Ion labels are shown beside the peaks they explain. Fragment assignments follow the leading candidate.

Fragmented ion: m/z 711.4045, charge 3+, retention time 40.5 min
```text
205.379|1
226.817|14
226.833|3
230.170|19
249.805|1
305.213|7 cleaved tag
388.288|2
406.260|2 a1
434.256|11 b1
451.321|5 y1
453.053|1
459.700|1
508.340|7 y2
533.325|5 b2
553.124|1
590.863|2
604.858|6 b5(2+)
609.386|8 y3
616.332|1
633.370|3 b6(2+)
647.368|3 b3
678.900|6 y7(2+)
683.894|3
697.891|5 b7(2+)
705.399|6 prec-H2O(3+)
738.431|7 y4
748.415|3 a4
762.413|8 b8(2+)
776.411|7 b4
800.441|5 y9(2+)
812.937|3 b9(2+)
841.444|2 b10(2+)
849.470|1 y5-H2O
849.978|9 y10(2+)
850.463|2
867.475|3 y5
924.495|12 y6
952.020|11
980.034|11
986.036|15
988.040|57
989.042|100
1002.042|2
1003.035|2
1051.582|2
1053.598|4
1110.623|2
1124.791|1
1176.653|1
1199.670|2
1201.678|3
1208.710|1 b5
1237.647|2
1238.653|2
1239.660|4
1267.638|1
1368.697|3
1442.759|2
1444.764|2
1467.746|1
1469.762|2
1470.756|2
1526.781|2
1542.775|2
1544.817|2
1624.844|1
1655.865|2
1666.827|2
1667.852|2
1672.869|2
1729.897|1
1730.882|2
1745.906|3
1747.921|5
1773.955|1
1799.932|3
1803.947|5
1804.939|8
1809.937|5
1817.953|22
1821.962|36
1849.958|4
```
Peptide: [+304.2071]-EVNEK[+304.2071]GEETGK[+304.2071], high, 99%
Precursor mass error: -1.2 ppm
Share of listed intensity explained: 26%
Cleavages seen: 10 of 10
From protein: EcxA zinc-binding domain-containing protein (Bd3137, Q6MIL8)
Residues: 1249-1259
Species: Bdellovibrio bacteriovorus
Order taken from the database: none

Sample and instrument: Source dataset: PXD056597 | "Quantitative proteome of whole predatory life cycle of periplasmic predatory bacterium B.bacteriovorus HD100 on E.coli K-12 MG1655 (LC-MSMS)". The sample originates from Bdellovibrio bacteriovorus HD100. The protein sample was treated with trypsin for digestion. The mass spectrometer was Orbitrap Fusion Lumos.